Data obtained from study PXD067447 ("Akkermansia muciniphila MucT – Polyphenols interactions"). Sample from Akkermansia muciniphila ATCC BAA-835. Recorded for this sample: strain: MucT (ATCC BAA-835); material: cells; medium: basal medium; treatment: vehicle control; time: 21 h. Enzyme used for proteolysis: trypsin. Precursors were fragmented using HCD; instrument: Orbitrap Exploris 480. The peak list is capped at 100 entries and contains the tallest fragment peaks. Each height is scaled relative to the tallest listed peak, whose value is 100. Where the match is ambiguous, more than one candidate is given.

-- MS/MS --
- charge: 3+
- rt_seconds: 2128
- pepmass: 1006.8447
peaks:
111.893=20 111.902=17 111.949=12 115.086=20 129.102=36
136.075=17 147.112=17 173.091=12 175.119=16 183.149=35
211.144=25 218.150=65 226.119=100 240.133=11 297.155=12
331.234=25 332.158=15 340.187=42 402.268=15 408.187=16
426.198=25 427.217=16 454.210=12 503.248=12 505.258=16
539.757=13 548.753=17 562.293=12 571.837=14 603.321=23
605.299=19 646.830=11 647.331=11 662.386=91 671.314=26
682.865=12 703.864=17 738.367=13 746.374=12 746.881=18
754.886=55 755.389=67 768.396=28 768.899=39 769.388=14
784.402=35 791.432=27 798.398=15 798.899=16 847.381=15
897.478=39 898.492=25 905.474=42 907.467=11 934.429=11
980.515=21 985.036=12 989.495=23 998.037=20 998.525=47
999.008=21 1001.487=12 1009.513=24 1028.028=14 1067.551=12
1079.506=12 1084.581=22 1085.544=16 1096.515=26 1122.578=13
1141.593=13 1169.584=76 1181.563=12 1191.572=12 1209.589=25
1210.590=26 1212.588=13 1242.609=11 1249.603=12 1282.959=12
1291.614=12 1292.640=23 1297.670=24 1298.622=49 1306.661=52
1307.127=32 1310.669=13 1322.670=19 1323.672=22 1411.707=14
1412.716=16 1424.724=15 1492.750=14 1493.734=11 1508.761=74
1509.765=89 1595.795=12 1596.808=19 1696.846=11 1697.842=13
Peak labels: y1 (147.112), y2 (218.150), y3 (331.234), y4 (402.268), y6 (662.386), y7 (791.432), y8 (905.474), y10 (1169.584), y11 (1298.622), y12 (1411.707), y13 (1508.761), y13++ (754.886), y14 (1595.795), y14++ (798.398), y15 (1696.846), b4 (426.198), b10 (1096.515), b10++ (548.753), b11 (1209.589), b11++ (605.299), b12 (1322.670), y1-H2O (129.102), y9-NH3 (989.495), y13-NH3++ (746.374), b4-H2O (408.187), b10-H2O++ (539.757), b11-H2O (1191.572), b14-H2O (1492.750), b14-NH3 (1493.734), b14-H2O++ (746.881), a2 (173.091), p++ (1509.765), internal APQ (297.155), internal PYA (332.158), internal PLE (340.187), internal SPLE (427.217), internal PQPM (454.210), internal PLEY (503.248), internal PMKENA (671.314), Y immonium (136.075), y13++ M+1 (755.389), y14++ M+1 (798.899), b11 M+1 (1210.590), b12 M+1 (1323.672), y12 M+1 (1412.716), y14 M+1 (1596.808), y15 M+1 (1697.842)
Candidate sequences:
- EAPQPMKENALLTSPLEYTNEPYAIAK (confidence 99%)
Modifications: none | Molecular formula: C135H212N32O44S | Monoisotopic mass: 3017.5056 Da | Precursor error: +2.2 ppm | Explained intensity: 55% | Cleavages seen: 16 of 26 | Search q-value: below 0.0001 | Source protein: GDP-L-fucose synthase (fcl, B2URI8) | Organism: Akkermansia muciniphila | Precursor neutral mass: 3017.512 Da | Stretches of unproven order: E1-Q4, P5-A10, Y18-T19, P22-Y23